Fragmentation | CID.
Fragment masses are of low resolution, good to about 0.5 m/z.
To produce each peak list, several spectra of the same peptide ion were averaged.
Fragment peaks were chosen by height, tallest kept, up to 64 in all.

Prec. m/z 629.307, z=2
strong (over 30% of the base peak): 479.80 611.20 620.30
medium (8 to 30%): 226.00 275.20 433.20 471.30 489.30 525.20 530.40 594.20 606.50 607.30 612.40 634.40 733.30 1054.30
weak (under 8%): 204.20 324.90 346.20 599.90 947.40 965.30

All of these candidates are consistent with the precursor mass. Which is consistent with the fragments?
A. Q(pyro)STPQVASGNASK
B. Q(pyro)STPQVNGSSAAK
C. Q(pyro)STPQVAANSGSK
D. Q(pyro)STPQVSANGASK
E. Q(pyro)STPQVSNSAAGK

Candidate E: Q(pyro)STPQVSNSAAGK. Per candidate, the matched b and y ions number 5 for A, 5 for B, 5 for C, 5 for D and 10 for E.

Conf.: almost certain, 99%
Peak identities:
204.20  y2
275.20  y3
346.20  y4
433.20  y5
479.80  y10^2
525.20  b5
530.40  y11^2
620.30  precursor-H2O^2
634.40  y7
733.30  y8
965.30  b10-H2O
1054.30  b11